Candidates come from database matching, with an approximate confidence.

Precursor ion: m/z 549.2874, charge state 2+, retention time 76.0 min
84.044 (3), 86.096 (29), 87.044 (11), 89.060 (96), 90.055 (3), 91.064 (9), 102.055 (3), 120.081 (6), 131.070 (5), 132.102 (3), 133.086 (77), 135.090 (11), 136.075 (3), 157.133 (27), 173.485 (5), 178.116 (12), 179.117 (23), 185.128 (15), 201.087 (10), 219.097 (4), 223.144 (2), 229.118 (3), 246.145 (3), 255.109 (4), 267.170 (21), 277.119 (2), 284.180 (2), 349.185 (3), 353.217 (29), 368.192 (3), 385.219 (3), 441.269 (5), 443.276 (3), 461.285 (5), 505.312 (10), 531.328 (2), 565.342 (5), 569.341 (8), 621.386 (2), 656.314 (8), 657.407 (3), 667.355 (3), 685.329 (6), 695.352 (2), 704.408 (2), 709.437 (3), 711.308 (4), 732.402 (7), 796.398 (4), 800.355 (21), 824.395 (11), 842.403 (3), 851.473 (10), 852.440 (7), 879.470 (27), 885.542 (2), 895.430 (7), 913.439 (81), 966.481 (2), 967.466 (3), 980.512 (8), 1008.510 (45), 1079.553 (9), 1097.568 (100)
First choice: ALLDRYFEA [near certain]
Formula: C51H76N12O15
Monoisotopic mass: 1096.5553 Da
Mass error: +4.5 ppm
Explained intensity: 39%
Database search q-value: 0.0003
Organism: Homo sapiens
Fragment assignments: 84.044 [Imm-E-H2O] | 86.096 [Imm-L/I] | 90.055 [y_1] | 102.055 [Imm-E] | 120.081 [Imm-F] | 136.075 [Imm-Y] | 157.133 [a_2] | 185.128 [b_2] | 201.087 [y_2-H2O] | 219.097 [y_2] | 385.219 [LDR internal] | 569.341 [b_5] | 685.329 [y_5] | 704.408 [a_6] | 732.402 [b_6] | 800.355 [y_6] | 851.473 [a_7] | 879.470 [b_7] | 895.430 [y_7-H2O] | 913.439 [y_7] | 980.512 [a_8] | 1008.510 [b_8]

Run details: Derived from Homo sapiens. The sample: run type: fraction series; strain: SK-N-MC expressing HLA-A*02:01; material: cells; health: Ewing sarcoma; treatment: untreated; extract: HLA class I peptides (bb7.2 immunoprecipitation); fraction: 6. Data were acquired on peptides that had not been treated with a protease. Measurements were performed with Orbitrap Fusion as the instrument.